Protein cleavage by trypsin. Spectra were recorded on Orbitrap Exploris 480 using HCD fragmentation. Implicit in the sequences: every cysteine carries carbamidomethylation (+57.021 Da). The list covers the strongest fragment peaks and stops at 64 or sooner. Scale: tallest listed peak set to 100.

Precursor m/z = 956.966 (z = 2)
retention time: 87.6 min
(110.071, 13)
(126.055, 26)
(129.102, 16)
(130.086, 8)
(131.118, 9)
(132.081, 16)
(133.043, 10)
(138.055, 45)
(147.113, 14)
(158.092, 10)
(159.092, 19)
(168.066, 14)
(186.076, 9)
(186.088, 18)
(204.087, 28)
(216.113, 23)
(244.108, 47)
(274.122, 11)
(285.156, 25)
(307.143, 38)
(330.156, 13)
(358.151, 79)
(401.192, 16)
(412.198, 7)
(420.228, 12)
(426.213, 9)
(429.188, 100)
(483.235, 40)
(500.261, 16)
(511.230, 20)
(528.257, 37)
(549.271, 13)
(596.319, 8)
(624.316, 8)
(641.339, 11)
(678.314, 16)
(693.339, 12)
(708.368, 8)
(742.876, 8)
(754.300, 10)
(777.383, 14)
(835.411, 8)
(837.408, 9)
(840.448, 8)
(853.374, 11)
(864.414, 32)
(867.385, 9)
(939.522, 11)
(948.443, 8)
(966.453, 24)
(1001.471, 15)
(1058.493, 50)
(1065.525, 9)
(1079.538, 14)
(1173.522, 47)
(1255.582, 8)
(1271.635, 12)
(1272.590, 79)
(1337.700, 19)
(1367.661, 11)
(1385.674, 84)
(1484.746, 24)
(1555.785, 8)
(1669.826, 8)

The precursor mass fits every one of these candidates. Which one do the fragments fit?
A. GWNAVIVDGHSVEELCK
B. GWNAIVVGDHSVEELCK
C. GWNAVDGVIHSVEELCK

Select A (GWNAVIVDGHSVEELCK). Counting the matched b and y ions gives 23 for A, 19 for B and 19 for C.

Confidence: 0.99
Identified fragments:
b4+	429.188
y12+	1385.674
y11+	1272.590
b3+	358.151
y9+	1058.493
y10+	1173.522
b2+	244.108
y2+	307.143
b5+	528.257
y7+	864.414
int NAV	285.156
y13+	1484.746
a2+	216.113
b5-NH3+	511.230
imm(W)	159.092
int NA	186.088
y5+	678.314
a5+	500.261
y1-H2O+	129.102
a4+	401.192
y8+	1001.471
y1+	147.113
y6+	777.383
imm(H)	110.071
y4+	549.271
a3+	330.156
y12++	693.339
y3+	420.228
int LC	274.122
b6+	641.339
y12-H2O+	1367.661
int NA-CO	158.092
imm(C(cam))	133.043
y1-NH3+	130.086
b6-NH3+	624.316
y15+	1669.826
y13++	742.876
y14+	1555.785
y15++	835.411